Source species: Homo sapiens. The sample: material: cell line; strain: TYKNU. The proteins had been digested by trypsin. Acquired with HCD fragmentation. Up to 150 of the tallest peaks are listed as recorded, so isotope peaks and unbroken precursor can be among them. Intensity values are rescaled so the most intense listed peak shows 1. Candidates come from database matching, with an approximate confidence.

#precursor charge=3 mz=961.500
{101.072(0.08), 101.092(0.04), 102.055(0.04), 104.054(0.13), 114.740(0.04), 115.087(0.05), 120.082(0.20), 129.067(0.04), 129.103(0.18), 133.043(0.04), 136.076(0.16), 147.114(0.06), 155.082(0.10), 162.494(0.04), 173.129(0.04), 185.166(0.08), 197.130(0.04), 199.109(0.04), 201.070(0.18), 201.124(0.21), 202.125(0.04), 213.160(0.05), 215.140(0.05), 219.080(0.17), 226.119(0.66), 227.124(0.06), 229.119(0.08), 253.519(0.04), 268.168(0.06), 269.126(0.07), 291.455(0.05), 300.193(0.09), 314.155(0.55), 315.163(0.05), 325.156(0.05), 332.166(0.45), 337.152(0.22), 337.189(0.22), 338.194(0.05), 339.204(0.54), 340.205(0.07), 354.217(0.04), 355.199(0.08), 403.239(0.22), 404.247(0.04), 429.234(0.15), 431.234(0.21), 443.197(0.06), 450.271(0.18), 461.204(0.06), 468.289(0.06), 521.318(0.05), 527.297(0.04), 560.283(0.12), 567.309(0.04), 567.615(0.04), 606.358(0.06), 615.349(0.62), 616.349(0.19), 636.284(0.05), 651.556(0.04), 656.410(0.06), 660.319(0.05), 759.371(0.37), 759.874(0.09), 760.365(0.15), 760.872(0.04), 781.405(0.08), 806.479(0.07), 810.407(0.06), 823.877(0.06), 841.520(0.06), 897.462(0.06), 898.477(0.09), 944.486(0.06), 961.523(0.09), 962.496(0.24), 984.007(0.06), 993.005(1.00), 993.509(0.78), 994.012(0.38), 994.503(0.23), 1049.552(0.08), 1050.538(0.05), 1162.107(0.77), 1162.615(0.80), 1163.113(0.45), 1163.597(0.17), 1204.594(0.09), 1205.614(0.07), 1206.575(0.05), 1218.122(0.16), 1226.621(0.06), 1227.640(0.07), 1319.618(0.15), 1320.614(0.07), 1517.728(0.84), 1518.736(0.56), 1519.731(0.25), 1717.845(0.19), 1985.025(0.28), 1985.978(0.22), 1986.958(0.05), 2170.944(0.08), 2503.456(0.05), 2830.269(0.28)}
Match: MSLVEPQIPGISIPTDTSNMDLNGPKK
Confidence: 99%
Elemental formula: C124H208N32O42S2
Calculated mass: 2881.4565 Da
Matched intensity: 70%
Cleavages seen: 13 of 26
Peak assignments: 101.072: immonium Q, 102.055: immonium E, 104.054: immonium M, 129.103: y1-18, 147.114: y1, 155.082: int. PG, 173.129: int. SL-28, 185.166: int. LV-28, 199.109: int. PT, 201.070: b2-18, 201.124: int. SL, 213.160: int. LV, 219.080: b2, 226.119: int. PQ, 227.124: int. PQ M+1, 229.119: int. VE, 268.168: int. IPG, 269.126: int. NGP, 300.193: int. SLV, 314.155: b3-18, 332.166: b3, 339.204: int. PQI, 340.205: int. PQI M+1, 355.199: int. PGIS, 403.239: a4, 429.234: int. SLVE, 431.234: b4, 560.283: b5, 656.410: y6, 660.319: y12^2+, 759.371: y14^2+, 759.874: y14^2+ M+1, 898.477: b8, 944.486: y18^2+, 984.007: y19-18^2+, 993.005: y19^2+, 993.509: y19^2+ M+1, 994.012: y19^2+ M+2, 1049.552: y20^2+, 1162.107: y22^2+, 1162.615: y22^2+ M+1, 1163.113: y22^2+ M+2, 1204.594: y11, 1218.122: y23-17^2+, 1226.621: y23^2+, 1319.618: y12, 1320.614: y12 M+1, 1517.728: y14, 1518.736: y14 M+1, 1519.731: y14 M+2, 1717.845: y16, 1985.025: y19